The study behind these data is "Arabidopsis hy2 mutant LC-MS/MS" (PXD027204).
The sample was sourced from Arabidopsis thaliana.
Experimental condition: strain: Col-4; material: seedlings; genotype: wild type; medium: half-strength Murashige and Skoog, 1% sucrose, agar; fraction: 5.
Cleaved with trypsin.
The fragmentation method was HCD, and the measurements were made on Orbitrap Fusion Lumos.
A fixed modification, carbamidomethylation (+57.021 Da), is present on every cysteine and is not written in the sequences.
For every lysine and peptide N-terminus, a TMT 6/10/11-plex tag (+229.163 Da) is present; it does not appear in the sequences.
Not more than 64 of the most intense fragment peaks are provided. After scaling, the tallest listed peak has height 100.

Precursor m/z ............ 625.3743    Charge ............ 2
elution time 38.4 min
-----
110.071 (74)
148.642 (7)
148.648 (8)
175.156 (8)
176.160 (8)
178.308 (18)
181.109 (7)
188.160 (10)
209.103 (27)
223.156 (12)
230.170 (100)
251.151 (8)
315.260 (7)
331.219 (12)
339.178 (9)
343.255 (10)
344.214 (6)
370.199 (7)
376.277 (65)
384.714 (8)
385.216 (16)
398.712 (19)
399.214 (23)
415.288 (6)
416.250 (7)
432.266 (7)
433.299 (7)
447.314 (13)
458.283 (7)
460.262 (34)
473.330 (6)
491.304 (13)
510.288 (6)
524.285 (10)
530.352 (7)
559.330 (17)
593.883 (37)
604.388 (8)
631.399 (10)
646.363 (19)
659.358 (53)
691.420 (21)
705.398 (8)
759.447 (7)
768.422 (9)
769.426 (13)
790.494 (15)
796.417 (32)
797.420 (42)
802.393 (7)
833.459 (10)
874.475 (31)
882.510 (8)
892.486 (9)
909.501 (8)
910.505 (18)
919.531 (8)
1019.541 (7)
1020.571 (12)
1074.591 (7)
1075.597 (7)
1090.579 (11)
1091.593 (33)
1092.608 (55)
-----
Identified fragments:
230.170	tag ion
331.219	b1
376.277	y1
432.266	a2
460.262	b2
491.304	y2
559.330	b3
604.388	y3
646.363	b4
691.420	y4
759.447	b5
790.494	y5
874.475	b6
919.531	y6
Assignment: TEVSIDK, probability 99%
Formula: C49[13C]8H98N10[15N]2O18; Monoisotopic mass: 1248.7331 Da; Cleavages seen: 6 of 6; Neutral mass: 1248.734 Da; Order taken from the database: none